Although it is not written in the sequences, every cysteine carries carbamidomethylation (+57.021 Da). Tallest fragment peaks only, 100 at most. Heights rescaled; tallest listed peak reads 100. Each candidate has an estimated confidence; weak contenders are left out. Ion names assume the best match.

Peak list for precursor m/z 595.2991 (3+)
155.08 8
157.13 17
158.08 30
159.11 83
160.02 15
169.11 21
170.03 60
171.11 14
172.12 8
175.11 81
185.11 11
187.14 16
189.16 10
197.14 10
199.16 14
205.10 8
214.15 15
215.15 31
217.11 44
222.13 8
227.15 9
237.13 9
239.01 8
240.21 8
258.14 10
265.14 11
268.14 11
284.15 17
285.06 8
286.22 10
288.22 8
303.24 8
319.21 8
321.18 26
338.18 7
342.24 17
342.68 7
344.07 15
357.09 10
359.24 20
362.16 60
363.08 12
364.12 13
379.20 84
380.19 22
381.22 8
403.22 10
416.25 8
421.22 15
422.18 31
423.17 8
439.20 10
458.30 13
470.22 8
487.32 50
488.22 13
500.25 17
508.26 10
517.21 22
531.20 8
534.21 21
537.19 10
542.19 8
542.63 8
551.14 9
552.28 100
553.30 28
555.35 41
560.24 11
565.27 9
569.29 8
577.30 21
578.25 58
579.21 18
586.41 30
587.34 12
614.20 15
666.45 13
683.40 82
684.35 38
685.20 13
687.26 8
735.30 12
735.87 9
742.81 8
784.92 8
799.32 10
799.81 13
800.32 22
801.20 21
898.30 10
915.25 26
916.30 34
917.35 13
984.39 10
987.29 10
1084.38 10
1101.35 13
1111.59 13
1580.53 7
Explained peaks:
| m/z | ion |
|---|---|
| 303.24 | y2 +RK |
| 416.25 | y3 +I |
| 487.32 | y4 +A |
| 586.41 | y5 +V |
| 683.40 | y6 +P |
| 342.24 | y6²⁺ |
| 984.39 | y9 +GED |
| 742.81 | y13²⁺ |
| 799.81 | y14²⁺ +N |
| 800.32 | b6 |
| 1101.35 | b9 +GED |
| 551.14 | b9²⁺ |
| 286.22 | y2-NH3 |
| 470.22 | y4-NH3 |
| 569.29 | y5-NH3 |
| 666.45 | y6-NH3 |
| 284.15 | b2-NH3 |
| 159.11 | immonium W |
| 488.22 | y4 M+1 |
| 587.34 | y5 M+1 |
| 684.35 | y6 M+1 |
Putative IDs: {"WNNNRN(deam)GEDPVAIRK": "80%", "WNNN(deam)RNGEDPVAIRK": "10%", "WNN(deam)NRNGEDPVAIRK": "5%"}
From protein: Succinate dehydrogenase flavoprotein subunit (sdhA, P0AC43) | Location: 447-461 | Organism: Escherichia coli

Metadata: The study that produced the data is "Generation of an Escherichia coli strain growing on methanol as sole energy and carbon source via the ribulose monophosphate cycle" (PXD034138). The sample was taken from Escherichia coli. The study compares the proteome of an ancestral methanol-dependent Escherichia coli strain (BW25113 ΔfrmA ΔtpiA expressing mdh, hps and phi) grown on methanol plus pyruvate with that of an evolved synthetic methylotroph grown on methanol alone. Five biological replicate cultures per strain were harvested at mid-exponential phase and analysed by label-free proteomics. Recorded for this sample: material: cells. The enzyme used for digestion was trypsin. For these measurements the instrument was Orbitrap Fusion Lumos. Fragment m/z values are accurate only to about 0.5.